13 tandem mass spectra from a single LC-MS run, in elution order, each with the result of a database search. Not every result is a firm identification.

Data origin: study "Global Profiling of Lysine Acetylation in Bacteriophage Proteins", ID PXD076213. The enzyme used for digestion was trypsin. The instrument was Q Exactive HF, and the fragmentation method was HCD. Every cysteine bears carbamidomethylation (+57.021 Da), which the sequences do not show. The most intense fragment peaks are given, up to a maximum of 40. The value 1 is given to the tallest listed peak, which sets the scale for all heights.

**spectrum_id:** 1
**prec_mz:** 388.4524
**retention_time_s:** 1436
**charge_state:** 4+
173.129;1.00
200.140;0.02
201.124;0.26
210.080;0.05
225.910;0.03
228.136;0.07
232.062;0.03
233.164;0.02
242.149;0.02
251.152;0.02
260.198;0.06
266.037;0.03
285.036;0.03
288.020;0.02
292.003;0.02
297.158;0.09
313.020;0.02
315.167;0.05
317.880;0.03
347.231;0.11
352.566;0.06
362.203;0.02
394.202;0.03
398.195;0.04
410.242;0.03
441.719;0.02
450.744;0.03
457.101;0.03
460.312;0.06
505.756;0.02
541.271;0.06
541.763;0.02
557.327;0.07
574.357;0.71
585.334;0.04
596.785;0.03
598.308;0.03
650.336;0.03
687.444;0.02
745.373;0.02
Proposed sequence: DLLQAGAHFGHQTR (strong, 90%)
Mods: none; Calculated monoisotopic mass: 1549.7750 Da; Bond coverage: 4 of 13; Residues whose order the peaks leave open: D1-Q4, A5-A7, F9-G10, H11-R14
Fragment matches:
a2	201.124
y10^2+	541.271
y11-NH3^2+	596.785
y6	745.373
b10^2+	505.756
y7^2+	441.719

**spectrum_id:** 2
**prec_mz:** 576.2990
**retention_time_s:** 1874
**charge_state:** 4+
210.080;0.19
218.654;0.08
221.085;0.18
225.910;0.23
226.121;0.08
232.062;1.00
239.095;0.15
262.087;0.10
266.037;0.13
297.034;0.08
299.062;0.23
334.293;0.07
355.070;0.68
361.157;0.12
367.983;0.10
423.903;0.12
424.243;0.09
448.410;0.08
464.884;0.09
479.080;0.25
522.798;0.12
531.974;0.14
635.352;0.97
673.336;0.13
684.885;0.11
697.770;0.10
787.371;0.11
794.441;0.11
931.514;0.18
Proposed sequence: M(ox)NVAALGNM(ox)VPQLHFHHVVR (strong, 90%)
Mods: oxidation on M1 and oxidation on M9; Calculated monoisotopic mass: 2301.1623 Da; Bond coverage: 9 of 19; Residues whose order the peaks leave open: M1-N2, A4-G7, P11-Q12, F15-R20
Fragment matches:
y10^2+	635.352
y7	931.514
b7	673.336
b3	361.157
y8^2+	522.798
y10^3+	423.903
y11^2+	684.885
y6	794.441
b8	787.371
b2	262.087

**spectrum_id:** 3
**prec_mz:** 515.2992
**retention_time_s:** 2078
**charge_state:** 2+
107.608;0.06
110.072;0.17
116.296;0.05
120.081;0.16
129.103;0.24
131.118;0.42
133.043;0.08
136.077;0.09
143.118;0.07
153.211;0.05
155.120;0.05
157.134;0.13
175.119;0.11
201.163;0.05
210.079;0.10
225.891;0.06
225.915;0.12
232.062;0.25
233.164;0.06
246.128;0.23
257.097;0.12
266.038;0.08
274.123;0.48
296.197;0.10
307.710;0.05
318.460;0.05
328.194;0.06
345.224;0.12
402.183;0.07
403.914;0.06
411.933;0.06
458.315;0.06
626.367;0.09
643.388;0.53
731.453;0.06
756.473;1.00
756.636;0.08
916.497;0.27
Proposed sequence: LCLQGLGLR (very strong, 98%)
Mods: only the fixed ones; Calculated monoisotopic mass: 1028.5801 Da; Bond coverage: 6 of 8; Residues whose order the peaks leave open: Q4-G5, G7-L8
Fragment matches:
y7	756.473
y6	643.388
b2	274.123
y8	916.497
a2	246.128
y3	345.224
y1	175.119
y6-NH3	626.367
C(cam) immonium	133.043
internal CLQ	402.183
y3-NH3	328.194
y4	458.315

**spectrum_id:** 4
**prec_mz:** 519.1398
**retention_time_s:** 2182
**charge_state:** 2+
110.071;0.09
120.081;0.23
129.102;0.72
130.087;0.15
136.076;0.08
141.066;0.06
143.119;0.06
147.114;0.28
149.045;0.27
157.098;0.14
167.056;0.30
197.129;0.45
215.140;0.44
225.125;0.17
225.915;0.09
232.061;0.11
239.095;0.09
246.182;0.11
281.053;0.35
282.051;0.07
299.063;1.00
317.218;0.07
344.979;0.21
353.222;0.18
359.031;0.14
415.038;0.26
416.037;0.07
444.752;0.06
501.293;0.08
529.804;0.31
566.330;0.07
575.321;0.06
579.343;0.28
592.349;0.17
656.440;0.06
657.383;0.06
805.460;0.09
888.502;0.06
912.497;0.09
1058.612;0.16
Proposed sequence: none found

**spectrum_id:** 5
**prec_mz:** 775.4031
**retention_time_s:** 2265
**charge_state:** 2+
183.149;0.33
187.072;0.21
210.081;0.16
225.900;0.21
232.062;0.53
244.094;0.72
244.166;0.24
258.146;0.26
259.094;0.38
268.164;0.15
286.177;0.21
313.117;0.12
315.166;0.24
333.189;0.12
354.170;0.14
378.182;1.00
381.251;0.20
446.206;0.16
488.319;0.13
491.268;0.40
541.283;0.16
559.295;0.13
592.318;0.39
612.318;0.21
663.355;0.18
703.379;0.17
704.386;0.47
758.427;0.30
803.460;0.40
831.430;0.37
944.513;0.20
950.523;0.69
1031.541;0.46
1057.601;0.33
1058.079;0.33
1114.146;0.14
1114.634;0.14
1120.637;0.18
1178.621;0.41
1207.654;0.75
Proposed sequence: EEIFSLQQEIASR (strong, 90%)
Mods: none; Calculated monoisotopic mass: 1548.7784 Da; Bond coverage: 7 of 12; Residues whose order the peaks leave open: Q8-I10, A11-R13
Fragment matches:
y9	1031.541
y10	1178.621
b2	259.094
y7	831.430
y8	944.513
y6	703.379
b3-H2O	354.170
y3	333.189

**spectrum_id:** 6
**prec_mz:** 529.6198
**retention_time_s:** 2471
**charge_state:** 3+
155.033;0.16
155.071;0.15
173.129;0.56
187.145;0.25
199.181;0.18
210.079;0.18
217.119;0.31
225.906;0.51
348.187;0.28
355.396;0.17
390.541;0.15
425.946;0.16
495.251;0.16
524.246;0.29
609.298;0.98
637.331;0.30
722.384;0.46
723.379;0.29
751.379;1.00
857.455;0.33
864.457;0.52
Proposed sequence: NIFGKYINSDFIR (moderate, 70%)
Fragment matches:
y6	751.379
y7	864.457
y5	637.331
b6	723.379

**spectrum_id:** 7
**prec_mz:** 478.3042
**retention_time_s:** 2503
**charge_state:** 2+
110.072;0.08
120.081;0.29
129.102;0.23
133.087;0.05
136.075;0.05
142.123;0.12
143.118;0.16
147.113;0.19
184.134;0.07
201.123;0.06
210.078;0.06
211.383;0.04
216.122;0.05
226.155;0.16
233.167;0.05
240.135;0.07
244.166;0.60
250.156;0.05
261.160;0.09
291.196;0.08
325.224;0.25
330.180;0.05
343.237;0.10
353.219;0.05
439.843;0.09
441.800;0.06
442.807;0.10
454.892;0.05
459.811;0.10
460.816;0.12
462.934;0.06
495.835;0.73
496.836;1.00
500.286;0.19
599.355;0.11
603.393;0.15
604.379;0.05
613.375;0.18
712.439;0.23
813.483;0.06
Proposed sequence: no confident match

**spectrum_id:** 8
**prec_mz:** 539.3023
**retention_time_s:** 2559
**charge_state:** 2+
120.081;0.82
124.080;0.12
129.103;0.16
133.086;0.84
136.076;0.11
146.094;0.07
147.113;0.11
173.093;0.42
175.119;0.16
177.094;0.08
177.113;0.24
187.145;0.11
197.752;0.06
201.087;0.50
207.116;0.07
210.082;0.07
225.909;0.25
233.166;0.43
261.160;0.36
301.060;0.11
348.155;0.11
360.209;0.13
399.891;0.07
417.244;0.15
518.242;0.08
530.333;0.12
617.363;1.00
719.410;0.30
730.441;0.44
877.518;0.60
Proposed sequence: AEFLSLLER (very strong, 98%)
Mods: none; Calculated monoisotopic mass: 1076.5866 Da; Bond coverage: 6 of 8; Residues whose order the peaks leave open: A1-E2, L7-E8
Fragment matches:
y5	617.363
F immonium	120.081
y7	877.518
b2	201.087
y6	730.441
internal FL-CO	233.166
a2	173.093
internal FL	261.160
y1	175.119
y3	417.244
y4	530.333
b3	348.155

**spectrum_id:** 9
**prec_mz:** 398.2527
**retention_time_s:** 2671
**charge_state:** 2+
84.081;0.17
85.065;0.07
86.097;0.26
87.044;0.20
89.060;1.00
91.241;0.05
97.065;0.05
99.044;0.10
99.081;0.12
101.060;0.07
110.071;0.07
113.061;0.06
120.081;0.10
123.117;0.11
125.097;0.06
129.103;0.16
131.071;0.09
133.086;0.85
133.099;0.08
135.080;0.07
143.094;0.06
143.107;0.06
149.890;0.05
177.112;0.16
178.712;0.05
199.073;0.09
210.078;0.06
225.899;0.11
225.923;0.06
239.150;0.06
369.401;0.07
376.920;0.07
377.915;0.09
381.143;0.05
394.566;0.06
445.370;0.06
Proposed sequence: KAPAPRR (weak, 50%)
Fragment matches:
K-NH3 immonium	84.081

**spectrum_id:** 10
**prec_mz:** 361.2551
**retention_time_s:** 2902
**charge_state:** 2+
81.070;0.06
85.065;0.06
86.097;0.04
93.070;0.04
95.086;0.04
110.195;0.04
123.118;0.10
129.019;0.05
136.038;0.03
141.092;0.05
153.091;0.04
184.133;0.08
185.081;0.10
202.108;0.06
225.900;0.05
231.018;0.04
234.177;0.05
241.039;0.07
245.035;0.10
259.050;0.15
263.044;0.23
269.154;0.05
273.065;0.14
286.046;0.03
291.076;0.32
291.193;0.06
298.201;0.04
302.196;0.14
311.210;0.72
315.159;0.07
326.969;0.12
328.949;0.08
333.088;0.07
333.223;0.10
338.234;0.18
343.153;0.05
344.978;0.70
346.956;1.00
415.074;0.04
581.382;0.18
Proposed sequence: unidentified

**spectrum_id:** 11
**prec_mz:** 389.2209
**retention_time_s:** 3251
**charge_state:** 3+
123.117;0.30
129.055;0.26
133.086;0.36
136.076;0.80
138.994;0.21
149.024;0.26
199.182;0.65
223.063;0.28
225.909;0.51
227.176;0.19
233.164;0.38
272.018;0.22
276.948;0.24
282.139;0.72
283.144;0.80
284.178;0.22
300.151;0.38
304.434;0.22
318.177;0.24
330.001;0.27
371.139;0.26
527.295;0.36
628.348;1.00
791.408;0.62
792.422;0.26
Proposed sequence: unidentified

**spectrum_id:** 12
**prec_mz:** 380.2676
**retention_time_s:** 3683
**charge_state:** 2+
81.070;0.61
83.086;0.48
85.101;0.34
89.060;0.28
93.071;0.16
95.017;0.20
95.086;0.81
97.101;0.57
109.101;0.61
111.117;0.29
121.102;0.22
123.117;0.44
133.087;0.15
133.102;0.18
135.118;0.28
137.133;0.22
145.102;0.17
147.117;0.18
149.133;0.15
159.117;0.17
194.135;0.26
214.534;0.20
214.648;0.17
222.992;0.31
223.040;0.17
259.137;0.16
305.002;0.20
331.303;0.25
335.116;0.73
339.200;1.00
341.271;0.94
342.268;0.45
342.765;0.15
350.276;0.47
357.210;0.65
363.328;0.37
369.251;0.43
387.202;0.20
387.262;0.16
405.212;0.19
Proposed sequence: no reliable match

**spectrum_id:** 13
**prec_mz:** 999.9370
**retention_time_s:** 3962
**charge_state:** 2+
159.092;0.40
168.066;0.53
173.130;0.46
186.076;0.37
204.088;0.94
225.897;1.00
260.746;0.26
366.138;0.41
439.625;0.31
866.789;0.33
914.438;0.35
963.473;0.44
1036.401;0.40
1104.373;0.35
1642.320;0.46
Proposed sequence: unknown